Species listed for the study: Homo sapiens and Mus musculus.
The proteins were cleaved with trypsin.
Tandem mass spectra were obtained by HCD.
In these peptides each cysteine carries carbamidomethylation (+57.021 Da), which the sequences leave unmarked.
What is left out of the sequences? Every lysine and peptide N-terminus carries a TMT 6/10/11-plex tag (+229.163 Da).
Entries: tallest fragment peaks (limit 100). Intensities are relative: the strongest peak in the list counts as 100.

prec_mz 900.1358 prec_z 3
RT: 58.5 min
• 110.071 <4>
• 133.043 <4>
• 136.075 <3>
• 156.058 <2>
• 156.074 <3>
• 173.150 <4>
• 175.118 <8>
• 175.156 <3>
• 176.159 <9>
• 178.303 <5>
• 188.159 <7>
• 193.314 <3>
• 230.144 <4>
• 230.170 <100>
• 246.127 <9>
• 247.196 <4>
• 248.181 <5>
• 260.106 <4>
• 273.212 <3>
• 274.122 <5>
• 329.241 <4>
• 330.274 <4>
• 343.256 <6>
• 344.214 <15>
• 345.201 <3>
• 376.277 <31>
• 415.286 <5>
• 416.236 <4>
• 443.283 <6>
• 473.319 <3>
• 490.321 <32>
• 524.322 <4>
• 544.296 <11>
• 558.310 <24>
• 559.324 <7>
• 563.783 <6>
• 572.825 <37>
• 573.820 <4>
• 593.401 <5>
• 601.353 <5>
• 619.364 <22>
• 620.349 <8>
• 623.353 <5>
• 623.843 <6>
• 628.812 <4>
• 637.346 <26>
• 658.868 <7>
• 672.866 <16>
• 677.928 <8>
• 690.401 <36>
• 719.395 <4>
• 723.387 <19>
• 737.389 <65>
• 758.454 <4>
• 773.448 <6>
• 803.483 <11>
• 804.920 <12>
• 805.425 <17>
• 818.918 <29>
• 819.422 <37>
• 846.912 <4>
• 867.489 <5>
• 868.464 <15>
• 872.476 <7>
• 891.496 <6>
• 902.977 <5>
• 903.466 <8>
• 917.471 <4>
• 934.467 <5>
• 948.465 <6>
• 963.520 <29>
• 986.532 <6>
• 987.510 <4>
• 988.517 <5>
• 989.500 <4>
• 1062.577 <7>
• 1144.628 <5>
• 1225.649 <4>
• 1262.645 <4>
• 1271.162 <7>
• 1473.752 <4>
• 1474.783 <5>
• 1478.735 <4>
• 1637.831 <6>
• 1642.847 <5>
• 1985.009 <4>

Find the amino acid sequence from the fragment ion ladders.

Precursor record: m/z 900.1358 | charge 3+ | neutral mass 2697.386 Da.

Beginning at water plus a proton (19.018), read the y ions from the C-terminus:
y1 376.277: +357.259 = K(+229.16)
y2 490.321: +114.044 = N
y3 619.364: +129.043 = E
y4 690.401: +71.037 = A
y5 803.483: +113.082 = L/I
y6 963.520: +160.037 = C(+57.02)
y7 1062.577: +99.057 = V
y8 1225.649: +163.072 = Y
Gap from the last y ion to MH+: 1472.74 = a gap that this step does not resolve

For the b series, read from the N-terminus and start from a proton (1.007):
b1 344.214: +343.207 = N with the terminal +229.16
b2 443.283: +99.069 = V
b3 558.310: +115.027 = D
b? 1144.628: +586.318 = a gap that this step does not resolve
b? 1473.752: +329.124 = a gap that this step does not resolve

The steps fix NVD[586.318 Da][329.124 Da]YVCLAENK, where a mass stands for residues that they leave open. Leu and Ile weigh the same, so both are written L.

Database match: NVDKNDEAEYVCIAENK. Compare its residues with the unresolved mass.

586.318 = K[TMT6plex]ND (calculated 586.328)
329.124 = EAE (calculated 329.122)
The peptide's calculated mass is 2697.389 Da.

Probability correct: 99%
Fragment annotation: 133.043 -> C(cam) immonium, 136.075 -> Y immonium, 230.170 -> whole tag, 246.127 -> CI-CO internal, 260.106 -> VC internal, 274.122 -> CI internal, 344.214 -> b1, 376.277 -> y1, 415.286 -> a2, 443.283 -> b2, 490.321 -> y2, 558.310 -> b3, 572.825 -> b6(2+), 601.353 -> y3-H2O, 619.364 -> y3, 637.346 -> b7(2+), 672.866 -> b8(2+), 690.401 -> y4, 737.389 -> b9(2+), 803.483 -> y5, 818.918 -> b10(2+), 819.422 -> b10(2+)+i, 948.465 -> b12(2+), 963.520 -> y6, 1062.577 -> y7, 1144.628 -> b6, 1225.649 -> y8, 1473.752 -> b9